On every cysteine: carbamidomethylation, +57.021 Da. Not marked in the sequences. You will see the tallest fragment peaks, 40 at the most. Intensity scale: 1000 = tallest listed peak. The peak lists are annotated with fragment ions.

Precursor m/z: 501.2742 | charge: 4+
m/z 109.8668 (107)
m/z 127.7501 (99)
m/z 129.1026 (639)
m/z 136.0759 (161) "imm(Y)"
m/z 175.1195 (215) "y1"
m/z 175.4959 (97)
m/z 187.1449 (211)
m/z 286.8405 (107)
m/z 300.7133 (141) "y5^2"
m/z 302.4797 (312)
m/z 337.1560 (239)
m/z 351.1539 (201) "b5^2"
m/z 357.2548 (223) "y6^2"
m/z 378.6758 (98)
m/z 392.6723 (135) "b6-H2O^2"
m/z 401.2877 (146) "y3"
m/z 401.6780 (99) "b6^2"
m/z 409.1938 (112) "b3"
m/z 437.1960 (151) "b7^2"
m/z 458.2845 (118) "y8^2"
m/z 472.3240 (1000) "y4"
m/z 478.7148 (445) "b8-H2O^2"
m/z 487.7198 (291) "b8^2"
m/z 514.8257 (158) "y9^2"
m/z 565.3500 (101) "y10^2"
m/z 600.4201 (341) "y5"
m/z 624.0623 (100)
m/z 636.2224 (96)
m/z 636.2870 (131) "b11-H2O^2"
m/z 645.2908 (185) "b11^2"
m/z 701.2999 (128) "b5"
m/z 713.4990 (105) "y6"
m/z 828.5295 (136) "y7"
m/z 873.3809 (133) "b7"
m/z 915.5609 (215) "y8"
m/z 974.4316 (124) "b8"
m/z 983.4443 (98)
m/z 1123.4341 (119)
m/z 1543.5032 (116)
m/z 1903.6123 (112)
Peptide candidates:
* HRDYETATLSDIKALIR (confident)
Molecular formula: C87H144N26O28
Precursor mass error: +1.7 ppm
Bond coverage: 12 of 16
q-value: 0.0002
From protein: Alpha-actinin-4 (ACTN4, O43707)
Protein's organism: Homo sapiens
Measured neutral mass: 2001.068 Da
Order not shown by the fragments: H1-D3, Y4-E5

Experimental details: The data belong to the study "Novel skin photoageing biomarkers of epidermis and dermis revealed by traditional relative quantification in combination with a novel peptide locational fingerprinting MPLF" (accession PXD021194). The analysed material came from Homo sapiens. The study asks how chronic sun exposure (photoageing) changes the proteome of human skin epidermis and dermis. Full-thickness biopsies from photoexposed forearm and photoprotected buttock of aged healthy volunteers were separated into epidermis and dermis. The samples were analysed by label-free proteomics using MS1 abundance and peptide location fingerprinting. Protein digestion was performed with trypsin. For these measurements the instrument was Q Exactive.